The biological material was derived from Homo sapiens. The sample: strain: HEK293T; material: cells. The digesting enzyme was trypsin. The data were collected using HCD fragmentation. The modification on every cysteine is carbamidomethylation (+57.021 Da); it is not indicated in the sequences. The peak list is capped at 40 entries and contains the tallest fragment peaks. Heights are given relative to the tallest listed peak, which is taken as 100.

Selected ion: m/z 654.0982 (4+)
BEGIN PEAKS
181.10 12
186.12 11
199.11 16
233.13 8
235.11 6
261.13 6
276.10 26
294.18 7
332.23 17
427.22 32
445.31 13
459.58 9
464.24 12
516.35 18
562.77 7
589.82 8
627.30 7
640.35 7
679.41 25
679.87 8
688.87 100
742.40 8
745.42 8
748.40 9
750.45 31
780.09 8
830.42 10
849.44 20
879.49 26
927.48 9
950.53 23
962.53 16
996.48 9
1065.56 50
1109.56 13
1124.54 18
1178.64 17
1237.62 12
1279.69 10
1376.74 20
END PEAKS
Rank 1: GAM(+15.99)LTNTGKYAIPTIDAEAYAIGKK
Reliability: secure
Lower-ranked matches: nothing close
Chemical formula: C116H189N29O37S | Calculated monoisotopic mass: 2612.3520 Da | Precursor neutral mass: 2612.364 Da | Order taken from the database: G1-M3, T5-A11, G23-K25
Fragment assignments: 688.87 (y13²⁺); 1065.56 (y10); 427.22 (int PTID); 750.45 (y7); 879.49 (y8); 276.10 (b3); 679.41 (y6); 950.53 (y9); 1376.74 (y13); 1124.54 (b11); 516.35 (y5); 1178.64 (y11); 332.23 (y3); 199.11 (int PT); 445.31 (y4); 1237.62 (b12); 181.10 (int PT-H2O); 186.12 (int GK); 1279.69 (y12); 459.58 (y13³⁺); 679.87 (y13-H2O²⁺); 780.09 (y22³⁺); 742.40 (y21³⁺); 233.13 (int M(+15.99)L-CO); 745.42 (y14²⁺); 589.82 (y11²⁺); 562.77 (b11²⁺); 627.30 (int PTIDAE); 640.35 (y12²⁺); 235.11 (int YA); 261.13 (int M(+15.99)L)